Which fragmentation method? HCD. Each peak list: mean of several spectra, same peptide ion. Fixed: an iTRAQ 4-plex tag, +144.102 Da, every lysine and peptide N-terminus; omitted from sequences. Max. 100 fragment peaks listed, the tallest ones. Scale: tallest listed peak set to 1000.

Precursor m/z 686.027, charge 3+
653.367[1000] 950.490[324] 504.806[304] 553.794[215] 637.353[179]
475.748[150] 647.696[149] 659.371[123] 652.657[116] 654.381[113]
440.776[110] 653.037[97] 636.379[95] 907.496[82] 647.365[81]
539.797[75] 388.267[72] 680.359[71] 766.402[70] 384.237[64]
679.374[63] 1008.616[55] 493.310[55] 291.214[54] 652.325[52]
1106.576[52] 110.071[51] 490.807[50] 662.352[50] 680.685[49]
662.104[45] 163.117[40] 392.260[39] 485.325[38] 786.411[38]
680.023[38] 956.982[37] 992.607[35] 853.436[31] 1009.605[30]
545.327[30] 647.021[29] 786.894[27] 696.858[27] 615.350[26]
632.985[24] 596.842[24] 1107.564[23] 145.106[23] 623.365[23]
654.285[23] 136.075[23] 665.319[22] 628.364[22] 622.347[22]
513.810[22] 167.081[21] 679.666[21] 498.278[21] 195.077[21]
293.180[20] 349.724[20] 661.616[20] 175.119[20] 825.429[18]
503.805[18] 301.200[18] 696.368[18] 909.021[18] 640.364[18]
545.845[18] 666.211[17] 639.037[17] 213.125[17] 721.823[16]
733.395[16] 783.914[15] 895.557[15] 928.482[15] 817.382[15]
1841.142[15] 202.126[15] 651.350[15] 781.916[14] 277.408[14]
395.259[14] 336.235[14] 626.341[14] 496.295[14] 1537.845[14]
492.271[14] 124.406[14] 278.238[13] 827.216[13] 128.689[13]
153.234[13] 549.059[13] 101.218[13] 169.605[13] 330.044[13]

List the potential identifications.
GVQRLS[Phospho]LQPSSGETTK
Posterior probability: 0.99
Other contenders: none

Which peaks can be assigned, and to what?
653.367 parent-H3PO4+++
950.490 y8+
504.806 b8-H3PO4++
553.794 b8++
475.748 y8++
440.776 b7-H3PO4++
680.359 parent-NH3+++
766.402 y6+
384.237 b6-H3PO4++
679.374 y5+
1008.616 b8-H3PO4+
493.310 y3+
291.214 y1+
1106.576 b8+
662.352 y5-NH3+
680.685 parent-NH3+++ iso1
392.260 y2+
680.023 parent-H2O+++
853.436 y7+
1009.605 b8-H3PO4+ iso1
596.842 b10-H3PO4++
1107.564 b8+ iso1
145.106 tag ion
622.347 y4+
293.180 b4++
349.724 b5++
301.200 b2+
640.364 b11-H3PO4++
733.395 b13-H3PO4++
783.914 b14-H3PO4++
202.126 b1+

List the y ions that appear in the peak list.
y1, y2, y3, y4, y5, y6, y7 and y8.

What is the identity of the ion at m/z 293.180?
The signal at m/z 293.180 corresponds to b4++, namely the first 4 residues (GVQR), charge 2+.

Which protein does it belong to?
Pro-interleukin-16 (Il16, O54824), residues 852 to 867.

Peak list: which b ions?
b1, b2, b4, b5 and b8.